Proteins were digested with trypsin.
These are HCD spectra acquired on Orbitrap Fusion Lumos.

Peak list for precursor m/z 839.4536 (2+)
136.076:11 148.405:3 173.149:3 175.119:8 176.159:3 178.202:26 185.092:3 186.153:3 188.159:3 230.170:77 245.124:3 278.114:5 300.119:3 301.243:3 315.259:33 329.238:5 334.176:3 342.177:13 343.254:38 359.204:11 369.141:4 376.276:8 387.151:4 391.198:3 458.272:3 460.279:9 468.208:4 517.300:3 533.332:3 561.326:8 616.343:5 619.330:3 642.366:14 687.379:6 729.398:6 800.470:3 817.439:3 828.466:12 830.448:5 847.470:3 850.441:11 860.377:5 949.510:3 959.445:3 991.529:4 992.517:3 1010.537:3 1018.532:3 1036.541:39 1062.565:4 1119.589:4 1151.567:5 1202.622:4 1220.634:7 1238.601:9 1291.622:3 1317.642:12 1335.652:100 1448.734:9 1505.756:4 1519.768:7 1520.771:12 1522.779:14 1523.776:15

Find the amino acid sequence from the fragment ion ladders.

In neutral form, the 2+ precursor at m/z 839.4536 has a mass of 1676.893 Da.

Series: y; read from: C-terminus; start: water plus a proton (19.018):
y1 175.119: +156.101 = R
y3 359.204: +184.085 = perhaps P + S (order unknown)
y4 458.272: +99.068 = V
y6 616.343: +158.071 = perhaps A + S, or G + T (order unknown)
y7 687.379: +71.036 = A
y8 850.441: +163.062 = Y
y9 949.510: +99.069 = V
y10 1036.541: +87.031 = S
y11 1151.567: +115.026 = a gap consistent with D
y12 1238.601: +87.034 = S
y13 1335.652: +97.051 = P
From the final y ion to the whole peptide (MH+): 342.25 = L/I with the terminal +229.16

b ions, from the N-terminus, starting at a proton (1.007):
b1 343.254: +342.247 = L/I with the terminal +229.16
b 642.366: +299.112 = a gap of unknown composition
b 729.398: +87.032 = S
b 828.466: +99.068 = V
b 991.529: +163.063 = Y
b 1062.565: +71.036 = A
b 1119.589: +57.024 = G
b 1220.634: +101.045 = T

The steps fix (tmt)-LPS<115.026>SVYAGTV<184.085>R, where a mass stands for residues that they leave open. Read L as L or I.

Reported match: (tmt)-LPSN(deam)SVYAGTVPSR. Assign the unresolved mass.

Gap 115.026 -> N(deam) (115.027)
Gap 184.085 -> PS (184.085)
Its calculated mass is 1676.894 Da, and the precursor gives 1676.893.

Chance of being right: 99%
Fragment assignments: y(1) 175.119 | y(3) 359.204 | y(4) 458.272 | y(6) 616.343 | y(7) 687.379 | y(8) 850.441 | y(9) 949.510 | y(10) 1036.541 | y(11) 1151.567 | y(12) 1238.601 | y(13) 1335.652 | b(1) 343.254 | b(4) 642.366 | b(5) 729.398 | b(6) 828.466 | b(7) 991.529 | b(8) 1062.565 | b(9) 1119.589 | b(10) 1220.634 | y(2)-NH3 245.124 | y(3)-NH3 342.177 | y(10)-H2O 1018.532 | y(13)-H2O 1317.642 | b(10)-H2O 1202.622 | a(1) 315.259 | a(6) 800.470 | precursor-H2O 2+ 830.448 | internal PS 185.092 | internal PSN(deam) 300.119 | internal VYA 334.176 | internal PSN(deam)S 387.151 | internal VYAG 391.198 | imm. Y 136.076 | intact tag 230.170